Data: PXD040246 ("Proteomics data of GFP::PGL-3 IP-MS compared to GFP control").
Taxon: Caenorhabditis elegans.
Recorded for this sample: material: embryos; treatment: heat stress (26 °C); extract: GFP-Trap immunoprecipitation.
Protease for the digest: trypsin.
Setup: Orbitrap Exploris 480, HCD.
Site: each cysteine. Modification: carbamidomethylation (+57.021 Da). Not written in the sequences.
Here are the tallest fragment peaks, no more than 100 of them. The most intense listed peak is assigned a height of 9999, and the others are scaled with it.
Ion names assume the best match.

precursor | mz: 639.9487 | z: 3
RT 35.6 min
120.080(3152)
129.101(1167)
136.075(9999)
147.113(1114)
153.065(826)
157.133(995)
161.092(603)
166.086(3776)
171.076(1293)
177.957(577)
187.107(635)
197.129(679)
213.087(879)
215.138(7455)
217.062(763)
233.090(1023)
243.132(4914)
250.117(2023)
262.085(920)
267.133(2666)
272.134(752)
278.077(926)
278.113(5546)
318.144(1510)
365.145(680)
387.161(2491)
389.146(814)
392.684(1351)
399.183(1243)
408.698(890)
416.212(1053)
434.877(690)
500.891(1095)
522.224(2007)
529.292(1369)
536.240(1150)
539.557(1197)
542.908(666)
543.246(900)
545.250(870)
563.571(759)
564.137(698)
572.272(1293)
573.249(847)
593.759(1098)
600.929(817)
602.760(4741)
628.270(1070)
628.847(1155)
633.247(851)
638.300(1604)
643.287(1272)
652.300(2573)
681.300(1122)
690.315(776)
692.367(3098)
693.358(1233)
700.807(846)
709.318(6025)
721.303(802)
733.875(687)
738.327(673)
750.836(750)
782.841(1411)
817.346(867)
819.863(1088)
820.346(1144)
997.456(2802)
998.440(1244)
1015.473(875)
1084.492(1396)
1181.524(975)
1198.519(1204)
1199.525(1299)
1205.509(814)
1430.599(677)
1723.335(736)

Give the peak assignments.
166.086 is y1; 267.133 is y2; 272.134 is b2; 387.161 is b3; 572.272 is b5; 392.684 is b7 2+; 545.250 is b10 2+; 602.760 is b11 2+; 652.300 is b12 2+; 709.318 is b13 2+; 782.841 is b14 2+; 536.240 is b10-H2O 2+; 593.759 is b11-H2O 2+; 643.287 is b12-H2O 2+; 700.807 is b13-NH3 2+; 817.346 is b15-H2O 2+; 633.247 is int. PDFSAD; 120.080 is F immonium

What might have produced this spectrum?
RDN(+0.98)GKPDFSADVNM(+15.99)STF, very strong

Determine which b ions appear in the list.
b2, b3, b5, b7, b10, b11, b12, b13 and b14.